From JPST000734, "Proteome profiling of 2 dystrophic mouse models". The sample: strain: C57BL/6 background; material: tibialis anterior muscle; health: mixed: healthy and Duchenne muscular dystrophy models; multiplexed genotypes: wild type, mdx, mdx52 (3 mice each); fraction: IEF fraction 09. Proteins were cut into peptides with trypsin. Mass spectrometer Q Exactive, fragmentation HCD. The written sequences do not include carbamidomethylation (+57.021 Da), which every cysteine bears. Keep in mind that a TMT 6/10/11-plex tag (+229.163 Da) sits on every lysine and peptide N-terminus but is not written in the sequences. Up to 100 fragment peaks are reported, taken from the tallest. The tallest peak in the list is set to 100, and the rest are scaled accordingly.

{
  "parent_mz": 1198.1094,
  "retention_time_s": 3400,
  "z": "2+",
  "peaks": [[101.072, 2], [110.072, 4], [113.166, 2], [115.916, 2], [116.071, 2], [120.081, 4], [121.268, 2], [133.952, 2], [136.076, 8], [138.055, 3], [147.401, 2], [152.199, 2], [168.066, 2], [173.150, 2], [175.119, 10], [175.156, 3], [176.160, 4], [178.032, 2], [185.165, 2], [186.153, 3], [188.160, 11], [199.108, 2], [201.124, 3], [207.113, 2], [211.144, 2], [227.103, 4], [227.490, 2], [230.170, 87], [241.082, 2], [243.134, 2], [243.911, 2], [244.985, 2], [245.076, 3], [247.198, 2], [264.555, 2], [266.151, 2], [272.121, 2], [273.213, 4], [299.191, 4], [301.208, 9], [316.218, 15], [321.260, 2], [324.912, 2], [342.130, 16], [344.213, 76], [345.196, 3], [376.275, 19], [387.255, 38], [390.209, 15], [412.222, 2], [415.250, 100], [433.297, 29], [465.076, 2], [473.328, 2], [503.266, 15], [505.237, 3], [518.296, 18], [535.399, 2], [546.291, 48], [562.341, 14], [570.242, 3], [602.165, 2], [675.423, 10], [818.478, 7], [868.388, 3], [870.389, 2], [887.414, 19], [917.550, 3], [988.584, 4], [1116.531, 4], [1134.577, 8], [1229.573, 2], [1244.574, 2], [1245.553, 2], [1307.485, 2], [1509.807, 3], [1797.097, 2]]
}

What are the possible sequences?
NAMPEDIDEYAVE[Methyl]IEGK
Est. probability: 90%

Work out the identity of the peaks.
imm(Y) at 136.076, internal-PE-CO at 199.108, internal-PE at 227.103, intact tag at 230.170, internal-VE[Methyl] at 243.134, internal-ED at 245.076, a1 at 316.218, internal-PED at 342.130, b1 at 344.213, y1 at 376.275, a2 at 387.255, b2 at 415.250, y2 at 433.297, a3 at 518.296, b3 at 546.291, y3 at 562.341, internal-PEDID at 570.242, y4 at 675.423, y5 at 818.478, b6-NH3 at 870.389, b6 at 887.414, y6 at 917.550, y7 at 988.584, b9 at 1244.574

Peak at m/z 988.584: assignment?
m/z 988.584 corresponds to y7, i.e. the last 7 residues (AVEIEGK), charge 1+.